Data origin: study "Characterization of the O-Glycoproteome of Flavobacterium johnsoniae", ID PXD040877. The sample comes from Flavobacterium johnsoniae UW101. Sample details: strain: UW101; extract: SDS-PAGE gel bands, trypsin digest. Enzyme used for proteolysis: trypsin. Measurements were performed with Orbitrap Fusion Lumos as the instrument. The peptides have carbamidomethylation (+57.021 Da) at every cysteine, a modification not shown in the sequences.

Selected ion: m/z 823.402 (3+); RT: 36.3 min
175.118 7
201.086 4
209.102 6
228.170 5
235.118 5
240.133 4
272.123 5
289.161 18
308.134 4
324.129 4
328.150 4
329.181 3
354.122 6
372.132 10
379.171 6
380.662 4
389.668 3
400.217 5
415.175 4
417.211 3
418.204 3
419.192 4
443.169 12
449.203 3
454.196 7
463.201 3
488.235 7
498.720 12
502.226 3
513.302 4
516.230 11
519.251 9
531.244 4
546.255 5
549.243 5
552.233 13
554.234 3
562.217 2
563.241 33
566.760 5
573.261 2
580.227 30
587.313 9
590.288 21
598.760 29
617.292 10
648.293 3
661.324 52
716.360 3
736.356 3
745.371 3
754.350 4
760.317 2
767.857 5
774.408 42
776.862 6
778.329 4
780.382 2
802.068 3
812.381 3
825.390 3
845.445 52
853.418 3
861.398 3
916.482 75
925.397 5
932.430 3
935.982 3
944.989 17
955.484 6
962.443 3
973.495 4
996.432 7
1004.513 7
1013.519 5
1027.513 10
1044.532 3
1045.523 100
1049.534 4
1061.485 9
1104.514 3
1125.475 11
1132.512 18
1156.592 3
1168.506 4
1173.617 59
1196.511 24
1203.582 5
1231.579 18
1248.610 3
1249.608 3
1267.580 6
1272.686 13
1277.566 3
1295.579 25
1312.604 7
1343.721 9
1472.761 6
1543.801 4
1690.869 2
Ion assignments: y1 +R 175.118 | y2 +N 289.161 | y3 +E 418.204 | y4 +T 519.251 | y5 +A 590.288 | y6 +A 661.324 | y7 +L 774.408 | y8 +A 845.445 | y9 +A 916.482 | y10 +E 1045.523 | y11 +K 1173.617 | y11++ 587.313 | y12 +V 1272.686 | y13 +A 1343.721 | y14 +E 1472.761 | y15 +A 1543.801 | y16 +F 1690.869 | y18++ +PT 944.989 | y19++ +H 1013.519 | b3 +M[+15.9949]SH 372.132 | b4 +A 443.169 | b5 +H 580.227 | b7 +PT 778.329 | b7++ 389.668 | b8 +F 925.397 | b8++ 463.201 | b9 +A 996.432 | b9++ 498.720 | b10 +E 1125.475 | b10++ 563.241 | b11 +A 1196.511 | b11++ 598.760 | b12 +V 1295.579 | b12++ 648.293 | b14++ +KE 776.862 | b15++ +A 812.381 | y4-NH3 502.226 | y5-NH3 573.261 | y10-H2O 1027.513 | y11-NH3 1156.592 | y18-H2O++ 935.982 | y19-H2O++ 1004.513 | b3-CH4SO 308.134 | b3-H2O 354.122 | b4-CH4SO 379.171 | b5-CH4SO 516.230 | b5-H2O 562.217 | b7-H2O 760.317 | b7-H2O++ 380.662 | b8-CH4SO 861.398 | b8-H2O++ 454.196 | b9-CH4SO 932.430 | b10-H2O++ 554.234 | b11-CH4SO 1132.512 | b12-CH4SO 1231.579 | b12-H2O 1277.566 | b14-H2O++ 767.857 | a4 415.175 | a5 552.233 | a12 1267.580 | p-CH4SO+++ 802.068 | internal-AE 201.086 | internal-HA 209.102 | internal-VK 228.170 | internal-HP 235.118 | internal-AEA 272.123 | internal-KEA 329.181 | internal-KEAA 400.217 | internal-PTFA 417.211 | internal-FAEA 419.192 | internal-TFAE 449.203 | internal-PTFAE 546.255 | internal-PTFAEA 617.292
Proposed sequence: M[+15.9949]SHAHPTFAEAVKEAALAATENR
Probability correct: 99%
Mods: oxidation on M1 | Formula: C105H166N32O35S | Monoisotopic mass: 2467.1914 Da | Bonds covered: 19 of 22 | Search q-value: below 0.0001 | Protein: Dihydrolipoyl dehydrogenase (Fjoh_2133, A5FI10) | Protein positions: 441-463 | Order taken from the database: M1-H3, P6-T7